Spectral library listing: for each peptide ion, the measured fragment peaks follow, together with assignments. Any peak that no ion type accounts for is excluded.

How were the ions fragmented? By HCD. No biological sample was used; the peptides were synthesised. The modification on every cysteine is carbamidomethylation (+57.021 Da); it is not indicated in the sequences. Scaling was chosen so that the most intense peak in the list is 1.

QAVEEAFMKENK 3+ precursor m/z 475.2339
172.1080:0.01[a2]  183.0764:0.01[b2-NH3]  200.1030:0.01[b2]  229.1184:0.01[int(VE)]  261.1555:0.02[y2]
282.1448:0.03[b3-NH3]  398.7045:0.02[y6(2+)]  408.8688:0.08[y10(3+)]  434.2234:0.05[y7(2+)]  469.2307:1.00[precursor-H2O(3+)]
489.7395:0.02[y8-H2O(2+)]  498.7445:0.09[y8(2+)]  539.2452:0.01[b5-H2O]  554.2603:0.09[y9-H2O(2+)]  563.2657:0.23[y9(2+)]
573.2700:0.02[b10-H2O(2+)]  610.2803:0.01[b6-H2O]  612.8002:0.11[y10(2+)]  648.3181:0.03[y11(2+)]  649.3293:0.02[y5]
Estimated confidence: 0.99

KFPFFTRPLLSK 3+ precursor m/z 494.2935
120.0808:0.01[immonium F]  129.1022:0.29[y1-H2O]  130.0863:0.01[y1-NH3]  147.1128:0.03[y1]  217.1333:0.02[int(FP-CO)]
234.1445:0.03[y2]  245.1283:0.02[int(FP)]  258.1597:0.02[b2-H2O]  259.1438:0.04[b2-NH3]  276.1703:0.07[b2]
402.5722:0.03[y10(3+)]  481.2949:0.01[y8(2+)]  488.2909:0.02[precursor-H2O(3+)]  488.6183:0.41[precursor-NH3(3+)]  554.8297:0.03[y9(2+)]
557.3657:0.02[y5]  594.3495:0.03[y10-H2O(2+)]  603.3549:1.00[y10(2+)]  624.3670:0.03[b10(2+)]  667.8840:0.05[b11(2+)]
676.8890:0.35[y11(2+)]  814.5100:0.01[y7]  961.5831:0.03[y8]  1108.6481:0.02[y9]
Estimated confidence: 0.99

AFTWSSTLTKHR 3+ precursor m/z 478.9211
120.0809:0.09[immonium F]  159.0918:0.01[immonium W]  175.1188:0.01[y1]  191.1178:0.27[a2]  219.1128:0.16[b2]
249.1234:0.01[int(FT)]  260.1389:0.02[int(TW-CO)]  288.1342:0.03[int(TW)]  312.1778:0.02[y2]  320.1602:0.04[b3]
406.2190:0.10[y10(3+)]  421.7459:0.03[y7(2+)]  455.2420:0.04[y11(3+)]  465.2619:0.19[y8(2+)]  472.9175:0.83[precursor-H2O(3+)]
541.3217:0.02[y4]  549.2931:0.01[y9-H2O(2+)]  549.7911:0.01[y9-NH3(2+)]  558.3014:0.29[y9(2+)]  599.8193:0.04[y10-H2O(2+)]
608.8249:1.00[y10(2+)]  673.3518:0.02[y11-H2O(2+)]  682.3587:0.04[y11(2+)]  929.5165:0.02[y8]
Estimated confidence: 0.99